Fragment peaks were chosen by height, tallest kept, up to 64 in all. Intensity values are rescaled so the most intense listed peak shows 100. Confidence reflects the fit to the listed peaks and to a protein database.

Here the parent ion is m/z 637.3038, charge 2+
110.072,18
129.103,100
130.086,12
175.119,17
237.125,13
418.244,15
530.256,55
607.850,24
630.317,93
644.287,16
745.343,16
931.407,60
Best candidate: VDKGEDPDGVSR
Est. probability: 99%
Other candidates: nothing close
Modified residues: none
Monoisotopic mass: 1272.5946 Da
Precursor error: -1.2 ppm
Intensity explained: 62%
Backbone bonds with an ion: 6 of 11
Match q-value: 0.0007
Protein match: Cytochrome c family protein/iron permease, FTR1 family (MXAN_5946, Q1CZU0)
Species: Myxococcus xanthus
Fragment assignments:
y1: 175.12
y4: 418.24
y10^2: 530.26
y6: 630.32
b6: 644.29
y7: 745.34
y9: 931.41

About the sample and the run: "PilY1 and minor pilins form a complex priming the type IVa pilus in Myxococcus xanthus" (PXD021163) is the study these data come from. Organism: Myxococcus xanthus DK 1622. Experimental condition: strain: DK1622 derivative. The digestion used trypsin. Data were collected on Q Exactive.